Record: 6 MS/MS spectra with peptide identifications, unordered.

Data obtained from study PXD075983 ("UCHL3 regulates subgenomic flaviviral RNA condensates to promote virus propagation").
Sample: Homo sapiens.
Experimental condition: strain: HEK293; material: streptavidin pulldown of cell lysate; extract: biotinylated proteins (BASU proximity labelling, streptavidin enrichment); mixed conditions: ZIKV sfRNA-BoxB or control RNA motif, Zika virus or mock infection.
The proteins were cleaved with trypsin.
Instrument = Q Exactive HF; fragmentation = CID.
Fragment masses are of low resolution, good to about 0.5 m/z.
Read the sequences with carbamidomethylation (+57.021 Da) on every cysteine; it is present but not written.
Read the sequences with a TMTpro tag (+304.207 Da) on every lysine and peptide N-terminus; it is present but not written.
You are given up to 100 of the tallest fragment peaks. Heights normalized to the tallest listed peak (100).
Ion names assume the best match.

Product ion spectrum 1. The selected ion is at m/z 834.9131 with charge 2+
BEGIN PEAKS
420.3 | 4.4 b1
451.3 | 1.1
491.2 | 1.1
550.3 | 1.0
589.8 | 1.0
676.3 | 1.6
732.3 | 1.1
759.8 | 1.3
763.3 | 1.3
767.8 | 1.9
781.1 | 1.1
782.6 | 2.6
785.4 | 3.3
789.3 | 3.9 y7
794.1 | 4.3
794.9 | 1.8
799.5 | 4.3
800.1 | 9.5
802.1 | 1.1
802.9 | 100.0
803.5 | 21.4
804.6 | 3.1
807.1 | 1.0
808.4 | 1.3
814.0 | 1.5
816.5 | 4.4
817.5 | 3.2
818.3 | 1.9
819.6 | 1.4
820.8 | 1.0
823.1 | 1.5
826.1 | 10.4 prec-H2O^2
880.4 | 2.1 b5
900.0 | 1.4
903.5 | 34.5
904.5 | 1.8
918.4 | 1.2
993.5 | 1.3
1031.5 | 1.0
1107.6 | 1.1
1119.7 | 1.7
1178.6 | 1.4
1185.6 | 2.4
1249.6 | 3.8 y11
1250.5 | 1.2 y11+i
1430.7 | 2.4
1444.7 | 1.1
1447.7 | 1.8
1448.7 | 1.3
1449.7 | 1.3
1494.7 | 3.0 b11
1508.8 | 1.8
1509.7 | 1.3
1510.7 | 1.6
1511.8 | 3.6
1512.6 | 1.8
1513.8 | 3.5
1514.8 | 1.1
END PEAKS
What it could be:
#1 DAM(+15.99)LELNASNDR, 90%
Modified residues: oxidation on M3
Explained intensity: 10%
Protein: Replication factor C subunit 2 (RFC2, P35250)
Stretches of unproven order: A2-E5, L6-D11

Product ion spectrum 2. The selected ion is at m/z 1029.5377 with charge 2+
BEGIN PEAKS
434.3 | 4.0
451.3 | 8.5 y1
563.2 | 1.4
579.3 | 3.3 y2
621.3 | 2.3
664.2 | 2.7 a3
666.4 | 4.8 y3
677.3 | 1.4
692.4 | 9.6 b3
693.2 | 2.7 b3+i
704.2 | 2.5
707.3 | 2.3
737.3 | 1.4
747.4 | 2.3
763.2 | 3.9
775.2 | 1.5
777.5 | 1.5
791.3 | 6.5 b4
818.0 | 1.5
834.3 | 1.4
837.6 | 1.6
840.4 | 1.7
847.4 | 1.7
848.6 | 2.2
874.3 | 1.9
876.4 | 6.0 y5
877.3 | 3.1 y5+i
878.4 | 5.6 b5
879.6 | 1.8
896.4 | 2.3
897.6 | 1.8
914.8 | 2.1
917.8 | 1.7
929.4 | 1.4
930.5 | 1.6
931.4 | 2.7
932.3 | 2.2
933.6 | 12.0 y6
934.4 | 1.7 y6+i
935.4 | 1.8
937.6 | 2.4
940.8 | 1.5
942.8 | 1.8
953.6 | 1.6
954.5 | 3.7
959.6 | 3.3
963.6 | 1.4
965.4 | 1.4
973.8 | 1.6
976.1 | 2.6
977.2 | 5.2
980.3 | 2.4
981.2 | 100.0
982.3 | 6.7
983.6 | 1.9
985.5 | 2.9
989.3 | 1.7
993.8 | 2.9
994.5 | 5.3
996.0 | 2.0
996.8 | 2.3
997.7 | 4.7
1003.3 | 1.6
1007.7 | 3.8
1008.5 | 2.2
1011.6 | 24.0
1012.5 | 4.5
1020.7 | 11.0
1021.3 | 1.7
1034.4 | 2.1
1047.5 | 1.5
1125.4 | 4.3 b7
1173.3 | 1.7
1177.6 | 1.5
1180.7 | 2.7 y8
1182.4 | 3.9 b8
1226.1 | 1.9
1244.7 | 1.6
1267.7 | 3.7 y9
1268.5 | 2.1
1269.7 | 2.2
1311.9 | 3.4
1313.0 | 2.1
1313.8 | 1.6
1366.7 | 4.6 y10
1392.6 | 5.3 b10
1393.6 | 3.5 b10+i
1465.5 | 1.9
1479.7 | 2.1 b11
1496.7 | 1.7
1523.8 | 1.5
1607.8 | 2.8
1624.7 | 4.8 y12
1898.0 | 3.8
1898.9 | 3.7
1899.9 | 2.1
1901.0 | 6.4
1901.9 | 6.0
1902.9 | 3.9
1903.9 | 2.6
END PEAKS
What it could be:
#1 EEEVSCSGPLSQK, 99%
Modified residues: only the fixed ones
Explained intensity: 24%
Protein: Anaphase-promoting complex subunit 5 (ANAPC5, Q9UJX4)
Stretches of unproven order: C6-S7, P9-L10

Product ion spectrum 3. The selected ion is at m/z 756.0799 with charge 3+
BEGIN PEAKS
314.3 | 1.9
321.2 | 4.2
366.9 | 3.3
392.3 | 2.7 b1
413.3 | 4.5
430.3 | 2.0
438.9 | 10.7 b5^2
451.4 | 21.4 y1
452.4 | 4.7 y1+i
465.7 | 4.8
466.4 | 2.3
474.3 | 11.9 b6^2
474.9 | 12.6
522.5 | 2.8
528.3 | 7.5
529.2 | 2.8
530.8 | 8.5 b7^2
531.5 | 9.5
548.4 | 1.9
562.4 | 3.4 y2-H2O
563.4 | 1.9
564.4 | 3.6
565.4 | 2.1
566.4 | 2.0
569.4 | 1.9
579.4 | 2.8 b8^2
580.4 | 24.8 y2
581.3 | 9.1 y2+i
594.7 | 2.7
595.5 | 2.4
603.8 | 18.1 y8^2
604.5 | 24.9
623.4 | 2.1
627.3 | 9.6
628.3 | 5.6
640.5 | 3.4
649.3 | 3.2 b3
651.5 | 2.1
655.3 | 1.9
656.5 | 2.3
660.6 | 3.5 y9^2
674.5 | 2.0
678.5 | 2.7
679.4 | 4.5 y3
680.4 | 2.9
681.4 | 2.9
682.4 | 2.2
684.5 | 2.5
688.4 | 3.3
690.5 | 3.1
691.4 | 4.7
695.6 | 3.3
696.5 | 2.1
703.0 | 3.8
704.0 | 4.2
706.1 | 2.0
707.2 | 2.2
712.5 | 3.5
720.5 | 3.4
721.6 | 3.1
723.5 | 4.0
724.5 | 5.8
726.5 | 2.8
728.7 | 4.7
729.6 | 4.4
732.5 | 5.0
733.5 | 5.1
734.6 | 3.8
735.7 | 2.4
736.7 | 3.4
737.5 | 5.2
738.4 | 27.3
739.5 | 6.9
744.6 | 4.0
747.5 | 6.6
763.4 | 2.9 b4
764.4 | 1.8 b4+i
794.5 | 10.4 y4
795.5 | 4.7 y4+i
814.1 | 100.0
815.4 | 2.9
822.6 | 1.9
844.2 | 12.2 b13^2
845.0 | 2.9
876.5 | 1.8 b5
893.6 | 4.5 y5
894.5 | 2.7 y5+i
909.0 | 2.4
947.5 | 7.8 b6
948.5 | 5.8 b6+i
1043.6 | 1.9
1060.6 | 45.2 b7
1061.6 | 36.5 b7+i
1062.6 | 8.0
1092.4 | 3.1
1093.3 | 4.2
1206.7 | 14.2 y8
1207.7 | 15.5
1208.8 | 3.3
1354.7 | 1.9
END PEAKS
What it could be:
#1 SPCNLAIPSEVDVEK, 99%
Modified residues: only the fixed ones
Explained intensity: 40%
Protein: Transcription factor SPT20 homolog (SUPT20H, Q8NEM7)
Stretches of unproven order: P2-C3, S9-E10

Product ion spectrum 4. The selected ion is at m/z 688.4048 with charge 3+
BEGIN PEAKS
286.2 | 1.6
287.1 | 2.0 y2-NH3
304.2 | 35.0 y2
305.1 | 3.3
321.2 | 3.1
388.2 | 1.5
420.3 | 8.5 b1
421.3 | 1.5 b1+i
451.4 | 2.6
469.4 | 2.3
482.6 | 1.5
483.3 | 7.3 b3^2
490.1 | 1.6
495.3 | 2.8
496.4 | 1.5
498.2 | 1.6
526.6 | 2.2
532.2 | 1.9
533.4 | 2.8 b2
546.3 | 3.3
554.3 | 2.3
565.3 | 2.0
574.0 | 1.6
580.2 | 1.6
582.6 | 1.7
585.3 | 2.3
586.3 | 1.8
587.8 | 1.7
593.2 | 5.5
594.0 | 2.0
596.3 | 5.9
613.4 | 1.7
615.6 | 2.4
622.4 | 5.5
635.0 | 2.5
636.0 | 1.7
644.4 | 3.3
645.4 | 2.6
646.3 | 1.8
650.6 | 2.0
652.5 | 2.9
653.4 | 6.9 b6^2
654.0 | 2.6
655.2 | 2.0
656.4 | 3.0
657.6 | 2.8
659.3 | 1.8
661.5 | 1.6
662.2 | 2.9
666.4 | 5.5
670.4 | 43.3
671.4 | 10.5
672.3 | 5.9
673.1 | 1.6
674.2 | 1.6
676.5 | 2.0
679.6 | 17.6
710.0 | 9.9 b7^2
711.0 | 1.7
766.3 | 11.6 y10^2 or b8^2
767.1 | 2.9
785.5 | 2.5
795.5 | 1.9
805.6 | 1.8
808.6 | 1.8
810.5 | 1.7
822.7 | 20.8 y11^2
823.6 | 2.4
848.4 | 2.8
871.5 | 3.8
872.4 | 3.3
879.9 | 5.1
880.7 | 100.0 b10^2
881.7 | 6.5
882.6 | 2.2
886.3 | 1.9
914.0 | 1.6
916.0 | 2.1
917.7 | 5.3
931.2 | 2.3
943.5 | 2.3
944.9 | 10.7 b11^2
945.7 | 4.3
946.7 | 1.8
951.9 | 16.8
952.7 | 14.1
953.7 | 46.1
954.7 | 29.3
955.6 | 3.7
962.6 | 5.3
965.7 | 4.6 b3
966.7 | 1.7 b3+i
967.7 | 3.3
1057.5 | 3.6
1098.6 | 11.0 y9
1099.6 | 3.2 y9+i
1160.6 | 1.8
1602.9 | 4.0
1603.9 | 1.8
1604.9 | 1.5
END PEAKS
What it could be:
#1 DIKPENLLLDER, 99%
Modified residues: only the fixed ones
Explained intensity: 38%
Protein: Serine/threonine-protein kinase Chk1 (CHEK1, O14757)
Stretches of unproven order: P4-N6, L8-D10

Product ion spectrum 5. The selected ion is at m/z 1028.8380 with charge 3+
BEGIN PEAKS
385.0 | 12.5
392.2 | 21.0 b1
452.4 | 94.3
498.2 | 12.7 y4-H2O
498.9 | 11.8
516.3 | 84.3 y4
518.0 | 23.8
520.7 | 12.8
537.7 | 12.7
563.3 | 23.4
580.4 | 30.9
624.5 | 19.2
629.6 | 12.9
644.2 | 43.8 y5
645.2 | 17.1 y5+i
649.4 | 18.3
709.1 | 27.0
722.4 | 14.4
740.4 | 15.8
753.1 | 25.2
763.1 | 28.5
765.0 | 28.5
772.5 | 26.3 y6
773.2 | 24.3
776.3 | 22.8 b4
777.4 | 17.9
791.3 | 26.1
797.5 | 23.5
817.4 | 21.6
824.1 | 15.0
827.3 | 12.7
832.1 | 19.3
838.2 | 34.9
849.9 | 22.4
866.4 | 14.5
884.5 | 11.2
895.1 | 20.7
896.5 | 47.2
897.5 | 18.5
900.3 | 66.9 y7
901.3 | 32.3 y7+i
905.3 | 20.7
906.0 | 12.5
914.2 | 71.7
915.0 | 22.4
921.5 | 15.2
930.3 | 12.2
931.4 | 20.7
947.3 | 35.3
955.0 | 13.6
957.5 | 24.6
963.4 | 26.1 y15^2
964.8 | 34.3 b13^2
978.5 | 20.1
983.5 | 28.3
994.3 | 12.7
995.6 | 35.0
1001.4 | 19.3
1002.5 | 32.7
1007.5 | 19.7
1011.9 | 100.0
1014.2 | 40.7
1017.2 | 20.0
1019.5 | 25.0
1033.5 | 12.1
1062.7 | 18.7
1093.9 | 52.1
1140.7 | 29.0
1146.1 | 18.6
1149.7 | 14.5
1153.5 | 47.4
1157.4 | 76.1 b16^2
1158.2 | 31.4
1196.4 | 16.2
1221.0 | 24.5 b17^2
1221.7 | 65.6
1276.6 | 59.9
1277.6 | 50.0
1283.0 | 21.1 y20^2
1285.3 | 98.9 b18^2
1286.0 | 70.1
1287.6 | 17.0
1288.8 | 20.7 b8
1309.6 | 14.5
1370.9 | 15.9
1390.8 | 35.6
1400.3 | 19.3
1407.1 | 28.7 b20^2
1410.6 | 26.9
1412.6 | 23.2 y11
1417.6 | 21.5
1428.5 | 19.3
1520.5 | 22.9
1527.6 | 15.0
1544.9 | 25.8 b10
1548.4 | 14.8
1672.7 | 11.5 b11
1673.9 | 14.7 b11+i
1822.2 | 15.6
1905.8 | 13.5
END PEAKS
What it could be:
#1 SQQQQQQQQQQQQQQQQQPM(+15.99)PR, 99%
Modified residues: oxidation on M20
Explained intensity: 26%
Protein: Nuclear receptor corepressor 2 (NCOR2, Q9Y618)
Stretches of unproven order: P19-M20, P21-R22

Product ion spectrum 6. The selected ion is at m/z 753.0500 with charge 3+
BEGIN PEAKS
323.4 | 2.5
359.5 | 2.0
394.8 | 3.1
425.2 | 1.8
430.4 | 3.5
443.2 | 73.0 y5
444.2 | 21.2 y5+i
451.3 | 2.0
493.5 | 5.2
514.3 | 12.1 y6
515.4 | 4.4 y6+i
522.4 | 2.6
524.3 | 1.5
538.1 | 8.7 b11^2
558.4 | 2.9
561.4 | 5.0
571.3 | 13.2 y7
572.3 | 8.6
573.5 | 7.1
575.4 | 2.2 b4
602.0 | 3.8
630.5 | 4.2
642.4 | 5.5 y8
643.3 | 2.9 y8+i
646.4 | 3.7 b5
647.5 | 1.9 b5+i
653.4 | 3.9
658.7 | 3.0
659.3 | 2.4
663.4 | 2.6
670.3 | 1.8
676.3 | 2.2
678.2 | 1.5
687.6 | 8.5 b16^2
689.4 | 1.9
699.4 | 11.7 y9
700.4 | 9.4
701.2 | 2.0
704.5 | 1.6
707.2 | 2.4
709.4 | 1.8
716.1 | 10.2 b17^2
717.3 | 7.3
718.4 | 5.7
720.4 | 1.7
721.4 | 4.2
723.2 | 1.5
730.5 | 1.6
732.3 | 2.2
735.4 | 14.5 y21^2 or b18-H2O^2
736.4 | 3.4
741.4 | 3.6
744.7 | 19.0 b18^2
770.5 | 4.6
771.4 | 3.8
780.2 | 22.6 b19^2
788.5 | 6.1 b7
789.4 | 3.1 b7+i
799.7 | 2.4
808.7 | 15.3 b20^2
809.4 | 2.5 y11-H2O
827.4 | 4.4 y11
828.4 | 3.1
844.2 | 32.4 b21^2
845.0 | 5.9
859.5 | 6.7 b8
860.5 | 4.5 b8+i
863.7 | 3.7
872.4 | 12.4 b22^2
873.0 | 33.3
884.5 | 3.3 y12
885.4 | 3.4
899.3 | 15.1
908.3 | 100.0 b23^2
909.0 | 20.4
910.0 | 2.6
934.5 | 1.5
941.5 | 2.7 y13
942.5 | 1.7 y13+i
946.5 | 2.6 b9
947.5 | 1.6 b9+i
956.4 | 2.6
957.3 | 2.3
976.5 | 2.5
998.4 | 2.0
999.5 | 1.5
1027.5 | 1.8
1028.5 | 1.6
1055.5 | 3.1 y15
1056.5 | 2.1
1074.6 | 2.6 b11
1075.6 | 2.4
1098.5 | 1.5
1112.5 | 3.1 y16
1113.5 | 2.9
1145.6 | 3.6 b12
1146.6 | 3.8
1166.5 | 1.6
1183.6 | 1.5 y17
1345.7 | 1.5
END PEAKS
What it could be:
#1 GAAAAAAASGAAGGGGGGAGAGAPGGGR, 99%
Modified residues: only the fixed ones
Explained intensity: 64%
Protein: Integrator complex subunit 3 (INTS3, Q68E01)
Stretches of unproven order: G1-A4, G10-A11, P24-R28